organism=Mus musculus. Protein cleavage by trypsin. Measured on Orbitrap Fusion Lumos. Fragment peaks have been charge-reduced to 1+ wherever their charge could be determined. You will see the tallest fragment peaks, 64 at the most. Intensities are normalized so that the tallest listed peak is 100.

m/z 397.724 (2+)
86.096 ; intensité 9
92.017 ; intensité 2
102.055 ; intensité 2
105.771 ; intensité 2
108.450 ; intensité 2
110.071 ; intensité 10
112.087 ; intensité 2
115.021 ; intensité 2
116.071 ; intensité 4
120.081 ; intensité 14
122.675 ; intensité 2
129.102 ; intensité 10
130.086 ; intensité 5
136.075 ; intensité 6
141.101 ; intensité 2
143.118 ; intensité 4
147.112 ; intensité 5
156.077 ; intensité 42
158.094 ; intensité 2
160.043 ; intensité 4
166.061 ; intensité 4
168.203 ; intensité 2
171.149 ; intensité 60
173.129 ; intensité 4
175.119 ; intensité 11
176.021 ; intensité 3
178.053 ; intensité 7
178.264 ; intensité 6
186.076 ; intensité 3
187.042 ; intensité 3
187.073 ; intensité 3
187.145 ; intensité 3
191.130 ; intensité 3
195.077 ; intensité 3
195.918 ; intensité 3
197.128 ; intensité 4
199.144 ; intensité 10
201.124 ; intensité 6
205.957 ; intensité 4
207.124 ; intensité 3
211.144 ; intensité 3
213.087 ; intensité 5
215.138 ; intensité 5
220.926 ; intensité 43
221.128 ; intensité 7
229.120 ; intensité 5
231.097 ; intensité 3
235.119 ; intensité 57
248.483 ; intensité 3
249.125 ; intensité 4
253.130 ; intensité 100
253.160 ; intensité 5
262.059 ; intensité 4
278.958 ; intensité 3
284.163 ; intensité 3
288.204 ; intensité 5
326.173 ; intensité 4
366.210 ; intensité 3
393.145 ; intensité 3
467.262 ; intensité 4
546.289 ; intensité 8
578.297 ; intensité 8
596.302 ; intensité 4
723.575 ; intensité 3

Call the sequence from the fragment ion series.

Neutral mass 793.433 Da (precursor m/z 397.724, 2+).

From a start of water plus a proton (19.018), the y ions read from the C-terminal end:
y1 156.077: +137.059 = H
y2 253.130: +97.053 = P
y3 366.210: +113.080 = L/I
y4 467.262: +101.052 = T
y5 596.302: +129.040 = E
From the final y ion to the full peptide (MH+): 198.14 = perhaps V + V

Result: <gap 198.14>ETLPH, incomplete where a mass is shown. Each L may be isoleucine.

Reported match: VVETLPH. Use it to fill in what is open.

Gap 198.14 -> VV (198.137)
Whole peptide: calculated 793.433 Da, measured 793.433.

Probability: 95%
Peaks accounted for: y2 (253.130) | a2 (171.149) | y2-H2O (235.119) | y1 (156.077) | imm(H) (110.071) | b2 (199.144) | imm(L/I) (86.096) | y5-H2O (578.297) | VE-CO internal (201.124) | ET-H2O internal (213.087) | TL internal (215.138) | VE internal (229.120) | TL-H2O internal (197.128) | y5 (596.302) | y4 (467.262) | ET internal (231.097) | LP internal (211.144) | y3 (366.210) | TL-CO internal (187.145) | imm(E) (102.055)